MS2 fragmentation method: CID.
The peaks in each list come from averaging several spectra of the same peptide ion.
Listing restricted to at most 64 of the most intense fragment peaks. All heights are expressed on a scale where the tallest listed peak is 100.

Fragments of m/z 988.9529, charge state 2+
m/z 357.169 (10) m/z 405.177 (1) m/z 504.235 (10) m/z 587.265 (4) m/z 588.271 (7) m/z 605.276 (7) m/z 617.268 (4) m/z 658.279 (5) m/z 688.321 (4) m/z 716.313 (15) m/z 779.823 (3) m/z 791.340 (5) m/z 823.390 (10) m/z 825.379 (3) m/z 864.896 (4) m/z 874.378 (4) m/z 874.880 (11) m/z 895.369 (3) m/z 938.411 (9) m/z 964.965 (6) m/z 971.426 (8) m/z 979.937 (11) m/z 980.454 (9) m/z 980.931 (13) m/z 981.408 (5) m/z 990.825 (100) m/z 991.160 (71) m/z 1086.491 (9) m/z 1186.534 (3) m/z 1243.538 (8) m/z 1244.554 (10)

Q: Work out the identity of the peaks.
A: y7+ 823.390, y8+ 938.411, y10+ 1186.534, y11+ 1243.538, y15++ 874.880, b3+ 357.169, b4+ 504.235, b5+ 605.276, b7+ 791.340, b5-H2O+ 587.265, b6-H2O+ 716.313, b8-H2O+ 874.378, precursor-H2O++ 979.937, precursor-H2O++ 13C 980.454, y11+ 13C 1244.554

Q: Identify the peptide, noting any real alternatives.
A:
#1 DLQFTEGTFDGTQQYAR (99%)

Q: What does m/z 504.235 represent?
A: m/z 504.235 = b4+; the first 4 residues (DLQF), charge 1+.

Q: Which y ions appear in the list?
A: y7, y8, y10, y11 and y15.

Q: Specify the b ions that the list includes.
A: b3, b4, b5 and b7.